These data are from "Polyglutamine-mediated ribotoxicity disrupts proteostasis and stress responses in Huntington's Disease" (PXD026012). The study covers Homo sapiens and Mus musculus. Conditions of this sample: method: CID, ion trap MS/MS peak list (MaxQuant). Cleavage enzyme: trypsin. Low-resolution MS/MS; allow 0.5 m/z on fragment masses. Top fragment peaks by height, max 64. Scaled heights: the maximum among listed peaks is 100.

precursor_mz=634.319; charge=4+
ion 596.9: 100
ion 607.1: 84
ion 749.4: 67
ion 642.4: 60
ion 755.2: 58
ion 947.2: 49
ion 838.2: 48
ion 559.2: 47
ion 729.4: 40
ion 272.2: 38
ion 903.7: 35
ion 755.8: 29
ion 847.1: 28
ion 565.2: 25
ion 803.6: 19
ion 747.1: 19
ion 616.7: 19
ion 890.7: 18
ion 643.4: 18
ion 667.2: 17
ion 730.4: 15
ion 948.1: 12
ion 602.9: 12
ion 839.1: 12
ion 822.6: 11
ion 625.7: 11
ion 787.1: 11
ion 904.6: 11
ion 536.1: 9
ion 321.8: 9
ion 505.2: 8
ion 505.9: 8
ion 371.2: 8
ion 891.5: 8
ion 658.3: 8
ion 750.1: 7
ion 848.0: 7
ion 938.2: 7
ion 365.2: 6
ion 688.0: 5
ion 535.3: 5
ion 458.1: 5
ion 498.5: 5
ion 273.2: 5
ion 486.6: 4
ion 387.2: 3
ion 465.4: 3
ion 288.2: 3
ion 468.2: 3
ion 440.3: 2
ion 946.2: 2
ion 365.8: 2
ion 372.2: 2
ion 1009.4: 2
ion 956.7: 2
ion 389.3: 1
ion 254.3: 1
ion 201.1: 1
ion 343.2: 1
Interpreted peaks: y18^2 = 903.7, y19^2 +S = 947.2, b4 = 440.3, b6 +SD = 642.4, b6^2 = 321.8, b7^2 +S = 365.2, b15^3 = 465.4, y3-18 = 371.2, y19-18^2 = 938.2, b7 or y14^2 = 729.4, y3-18 isotope = 372.2, b6 isotope = 643.4
Putative IDs:
1) VRIASDSGGPHGSGDPATELLQDVR (good)
Modified residues: none; Formula: C105H172N34O39; Theoretical neutral mass: 2533.2521 Da; Intensity explained: 23%; Cleavages seen: 4 of 24; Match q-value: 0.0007; Protein's organism: Homo sapiens; Measured neutral mass: 2533.247 Da; Order taken from the database: V1-A4, S5-D6, G8-D15, P16-R25